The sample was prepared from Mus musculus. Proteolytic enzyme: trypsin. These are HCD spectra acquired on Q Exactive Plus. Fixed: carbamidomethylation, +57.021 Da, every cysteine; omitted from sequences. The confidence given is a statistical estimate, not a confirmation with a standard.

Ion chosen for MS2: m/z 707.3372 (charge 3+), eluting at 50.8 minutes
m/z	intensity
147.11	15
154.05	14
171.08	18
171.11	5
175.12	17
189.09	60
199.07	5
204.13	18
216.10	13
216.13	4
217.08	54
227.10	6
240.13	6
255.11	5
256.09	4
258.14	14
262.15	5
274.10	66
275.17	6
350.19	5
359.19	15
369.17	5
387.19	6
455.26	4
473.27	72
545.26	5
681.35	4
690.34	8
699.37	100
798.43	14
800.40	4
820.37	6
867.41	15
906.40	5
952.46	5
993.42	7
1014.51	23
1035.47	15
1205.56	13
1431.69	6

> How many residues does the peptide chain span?
The peptide is 20 residues long.

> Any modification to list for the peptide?
The answer is no.

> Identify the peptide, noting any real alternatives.
SEGLSQSSDSKSEVPEPTQK - 0.99

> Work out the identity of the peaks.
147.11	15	y1
154.05	14	?
171.08	18	?
171.11	5	int GL
175.12	17	?
189.09	60	a2
199.07	5	b2-H2O
204.13	18	?
216.10	13	int SQ
216.13	4	int SK
217.08	54	b2
227.10	6	int PE
240.13	6	?
255.11	5	?
256.09	4	b3-H2O
258.14	14	y2-NH3
262.15	5	?
274.10	66	b3
275.17	6	y2
350.19	5	y6(2+)
359.19	15	y3-NH3
369.17	5	b4-H2O
387.19	6	b4
455.26	4	y4-H2O
473.27	72	y4
545.26	5	?
681.35	4	y6-H2O
690.34	8	?
699.37	100	y6
798.43	14	y7
800.40	4	?
820.37	6	?
867.41	15	y16(2+)
906.40	5	?
952.46	5	y18(2+)
993.42	7	?
1014.51	23	y9
1035.47	15	?
1205.56	13	?
1431.69	6	y13

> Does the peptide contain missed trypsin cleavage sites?
1 altogether: after K11.

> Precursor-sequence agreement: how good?
The error is -0.9 ppm relative to the theoretical m/z of 707.3378.